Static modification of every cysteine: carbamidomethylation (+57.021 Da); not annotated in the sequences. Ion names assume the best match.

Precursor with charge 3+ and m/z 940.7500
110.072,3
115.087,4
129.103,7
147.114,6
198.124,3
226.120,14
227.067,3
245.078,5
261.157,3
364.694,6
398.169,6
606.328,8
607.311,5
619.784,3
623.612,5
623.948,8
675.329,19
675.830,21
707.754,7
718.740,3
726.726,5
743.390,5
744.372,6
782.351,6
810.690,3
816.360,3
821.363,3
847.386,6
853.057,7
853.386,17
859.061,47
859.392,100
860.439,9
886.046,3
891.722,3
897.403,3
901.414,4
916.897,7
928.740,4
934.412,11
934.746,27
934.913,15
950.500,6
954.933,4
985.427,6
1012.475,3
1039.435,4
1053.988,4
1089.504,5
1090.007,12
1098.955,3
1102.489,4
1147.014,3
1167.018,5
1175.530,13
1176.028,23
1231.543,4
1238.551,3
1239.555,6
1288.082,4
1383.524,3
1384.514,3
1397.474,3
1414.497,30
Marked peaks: [(859.392, "y23^3 13C"), (859.061, "y23^3"), (934.746, "prec-17^3"), (1176.028, "y21^2 13C"), (1175.530, "y21^2"), (1090.007, "y19^2 13C"), (934.412, "prec-18^3"), (606.328, "y5"), (129.103, "y1-18"), (782.351, "y13^2"), (398.169, "int DPQG"), (1239.555, "y22^2"), (147.114, "y1"), (245.078, "b2"), (743.390, "y6"), (1089.504, "y19^2"), (1167.018, "y21-17^2"), (1053.988, "y18^2"), (1288.082, "y23^2"), (1098.955, "b20-17^2"), (261.157, "y2"), (897.403, "y24^3"), (1147.014, "y20^2"), (619.784, "y10^2"), (110.072, "immonium H"), (227.067, "b2-18"), (1238.551, "y10")]
ID: EDPQGDAAQKTDTSHHDQDHPTFNK via the M+1 peak
Confidence in the match: moderate, 80%
Lower-ranked matches: EDPQ(+0.98)GDAAQKTDTSHHDQDHPTFNK [very weak, 5%]
Source protein: Alpha-1-antitrypsin (SERPINA1, P01009); Residues: 25-49; Taxon: Homo sapiens; Precursor neutral mass: 2819.228 Da (M+1 peak)

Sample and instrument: Taxon: Homo sapiens. Experimental condition: material: blood plasma; clinical group: obesity; extract: undepleted plasma digest. Fragmentation was carried out by HCD.